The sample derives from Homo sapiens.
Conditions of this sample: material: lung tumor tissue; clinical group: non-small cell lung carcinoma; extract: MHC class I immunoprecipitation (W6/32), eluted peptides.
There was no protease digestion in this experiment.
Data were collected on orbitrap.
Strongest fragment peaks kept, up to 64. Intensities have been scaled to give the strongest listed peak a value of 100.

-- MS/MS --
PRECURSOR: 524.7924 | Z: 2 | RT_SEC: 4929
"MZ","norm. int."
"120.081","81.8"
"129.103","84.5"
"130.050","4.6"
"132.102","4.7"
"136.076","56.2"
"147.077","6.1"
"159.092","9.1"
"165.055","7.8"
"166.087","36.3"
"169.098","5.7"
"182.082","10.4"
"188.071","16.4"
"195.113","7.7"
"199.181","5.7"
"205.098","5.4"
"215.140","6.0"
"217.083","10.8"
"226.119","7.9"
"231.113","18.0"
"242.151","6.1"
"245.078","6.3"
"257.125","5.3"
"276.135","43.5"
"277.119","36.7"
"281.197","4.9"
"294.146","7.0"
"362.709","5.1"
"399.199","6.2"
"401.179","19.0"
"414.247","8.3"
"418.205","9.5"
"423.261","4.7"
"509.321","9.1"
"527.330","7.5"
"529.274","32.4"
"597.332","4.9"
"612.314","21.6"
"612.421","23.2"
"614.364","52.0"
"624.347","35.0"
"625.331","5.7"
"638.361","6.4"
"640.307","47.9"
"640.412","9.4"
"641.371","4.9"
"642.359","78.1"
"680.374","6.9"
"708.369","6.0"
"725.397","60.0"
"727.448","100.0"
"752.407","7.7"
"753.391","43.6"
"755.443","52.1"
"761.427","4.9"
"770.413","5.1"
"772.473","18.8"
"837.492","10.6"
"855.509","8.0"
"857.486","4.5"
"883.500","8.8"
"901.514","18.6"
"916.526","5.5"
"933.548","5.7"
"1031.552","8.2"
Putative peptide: DERKLIQF (prob. 0.99)
Bond coverage: 7 of 7 | Species: Homo sapiens
Marked peaks: 166.087 = y(1), 294.146 = y(2), 933.548 = y(7), 245.078 = b(2), 401.179 = b(3), 529.274 = b(4), 642.359 = b(5), 755.443 = b(6), 883.500 = b(7), 276.135 = y(2)-H2O, 277.119 = y(2)-NH3, 916.526 = y(7)-NH3, 624.347 = b(5)-H2O, 625.331 = b(5)-NH3, 217.083 = a(2), 614.364 = a(5), 727.448 = a(6), 855.509 = a(7), 414.247 = int(ERK), 527.330 = int(ERKL), 120.081 = imm(F)